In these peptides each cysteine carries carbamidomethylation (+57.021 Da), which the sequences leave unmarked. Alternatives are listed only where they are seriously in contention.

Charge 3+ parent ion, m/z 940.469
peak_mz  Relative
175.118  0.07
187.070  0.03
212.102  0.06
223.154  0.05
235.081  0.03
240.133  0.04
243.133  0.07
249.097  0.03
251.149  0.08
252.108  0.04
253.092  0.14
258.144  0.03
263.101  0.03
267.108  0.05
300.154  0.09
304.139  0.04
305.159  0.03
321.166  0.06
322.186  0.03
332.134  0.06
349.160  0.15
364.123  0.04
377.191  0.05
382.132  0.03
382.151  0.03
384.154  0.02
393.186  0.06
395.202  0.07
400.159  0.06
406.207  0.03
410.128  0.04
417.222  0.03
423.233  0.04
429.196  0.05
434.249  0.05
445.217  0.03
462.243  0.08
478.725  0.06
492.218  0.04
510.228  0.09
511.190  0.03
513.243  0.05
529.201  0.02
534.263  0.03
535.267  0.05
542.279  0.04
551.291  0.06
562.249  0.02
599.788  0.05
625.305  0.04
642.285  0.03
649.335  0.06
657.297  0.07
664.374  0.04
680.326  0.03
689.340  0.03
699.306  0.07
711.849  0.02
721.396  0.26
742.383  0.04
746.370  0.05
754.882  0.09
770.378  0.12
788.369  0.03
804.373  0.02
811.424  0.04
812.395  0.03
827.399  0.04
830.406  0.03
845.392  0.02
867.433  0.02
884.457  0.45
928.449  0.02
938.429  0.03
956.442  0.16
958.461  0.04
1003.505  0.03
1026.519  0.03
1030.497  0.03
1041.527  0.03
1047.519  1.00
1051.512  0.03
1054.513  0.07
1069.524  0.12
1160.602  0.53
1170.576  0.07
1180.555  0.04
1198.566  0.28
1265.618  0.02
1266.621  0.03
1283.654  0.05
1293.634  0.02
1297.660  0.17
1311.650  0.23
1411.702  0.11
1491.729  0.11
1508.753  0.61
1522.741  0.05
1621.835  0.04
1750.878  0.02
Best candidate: KEHDFLGELEIPNHLYYGIQTFR
P(correct): 99%
PTMs: none
Elemental formula: C131H191N33O37
Theoretical neutral mass: 2818.4079 Da
Cleavages seen: 21 of 22
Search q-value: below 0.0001
Residues whose order the peaks leave open: K1-E2
Annotation:
1047.519 → y8
1508.753 → y12
1160.602 → y9
884.457 → y7
1198.566 → b10
721.396 → y6
1311.650 → b11
1297.660 → y10
956.442 → b8
349.160 → PNH internal
253.092 → HD internal
770.378 → b6
1069.524 → b9
1491.729 → y12-NH3
1411.702 → y11
300.154 → LGE internal
510.228 → b4
754.882 → y12++
462.243 → IPNH internal
251.149 → HL internal
395.202 → b3
175.118 → y1
1170.576 → a10
243.133 → EL internal
657.297 → b5
212.102 → PN internal
400.159 → HDF internal
551.291 → y4
478.725 → b8++
649.335 → y10++
429.196 → GELE internal
377.191 → b3-H2O
513.243 → HDFL internal
223.154 → HL-CO internal
1522.741 → b13
535.267 → b9++
267.108 → EH internal
599.788 → b10++
1283.654 → a11
746.370 → y12-NH3++
1180.555 → b10-H2O
625.305 → PNHLY internal
664.374 → y5
364.123 → EHD-H2O internal
811.424 → y13++
742.383 → a6
1621.835 → y13
827.399 → b7
252.108 → NH internal
240.133 → b2-H2O
492.218 → b4-H2O
423.233 → y3
1030.497 → y8-NH3
249.097 → EH-H2O internal
830.406 → b14++
938.429 → b8-H2O
258.144 → b2
187.070 → GE internal
1051.512 → b9-H2O
534.263 → y4-NH3
322.186 → y2
1041.527 → a9
382.132 → EHD internal
788.369 → PNHLYY internal
406.207 → y3-NH3
305.159 → y2-NH3
263.101 → DF internal
529.201 → EHDF internal
928.449 → a8
384.154 → YYG internal
1293.634 → b11-H2O
867.433 → y7-NH3
1750.878 → y14

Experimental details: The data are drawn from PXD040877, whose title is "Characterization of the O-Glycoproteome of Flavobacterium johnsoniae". Sample source (organism): Flavobacterium johnsoniae UW101. Sample details: strain: UW101; material: soluble fraction; extract: SDS-PAGE gel bands, trypsin digest. Protease: trypsin. Acquired on Orbitrap Fusion Lumos.